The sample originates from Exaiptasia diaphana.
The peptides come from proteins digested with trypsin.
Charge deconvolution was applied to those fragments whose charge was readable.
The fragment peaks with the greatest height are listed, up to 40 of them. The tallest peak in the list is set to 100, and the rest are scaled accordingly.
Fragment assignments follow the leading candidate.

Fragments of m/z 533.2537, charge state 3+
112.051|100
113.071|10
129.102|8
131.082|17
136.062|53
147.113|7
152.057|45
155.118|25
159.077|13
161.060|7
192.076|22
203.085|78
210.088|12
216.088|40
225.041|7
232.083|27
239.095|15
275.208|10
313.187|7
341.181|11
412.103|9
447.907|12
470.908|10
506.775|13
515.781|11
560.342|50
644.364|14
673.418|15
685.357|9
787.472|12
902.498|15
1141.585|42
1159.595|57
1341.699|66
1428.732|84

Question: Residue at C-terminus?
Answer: Residue: lysine (K).

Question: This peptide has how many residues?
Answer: 14 residues.

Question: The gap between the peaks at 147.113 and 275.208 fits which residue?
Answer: Delta = 128.095; match: lysine (K) (residue mass 128.095).

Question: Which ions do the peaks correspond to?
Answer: 129.10 -> y_1-18, 131.08 -> a_2, 147.11 -> y_1, 159.08 -> b_2, 275.21 -> y_2, 341.18 -> b_4-98, 506.78 -> y_9-18^2, 515.78 -> y_9^2, 560.34 -> y_5, 673.42 -> y_6, 787.47 -> y_7, 902.50 -> y_8, 1141.59 -> y_10-18, 1159.60 -> y_10, 1341.70 -> y_12-98, 1428.73 -> y_13-98

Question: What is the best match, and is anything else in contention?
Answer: ASS(ph)IEQDNLDGIKK
Confidence: good, 85%
Other candidates: AS(ph)SIEQDNLDGIKK (speculative, 15%)
The fragments leave the site open.

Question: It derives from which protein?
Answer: Uncharacterized protein (A0A913XXM1), residues 1159 to 1172 (shared; other genes: 2).

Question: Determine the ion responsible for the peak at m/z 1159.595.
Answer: The peak at m/z 1159.595 comes from y_10, that is, the last 10 residues (EQDNLDGIKK), charge 1+.

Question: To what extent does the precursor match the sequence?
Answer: From the calculated m/z, 533.2538, an error of -0.2 ppm follows.

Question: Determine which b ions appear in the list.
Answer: b2.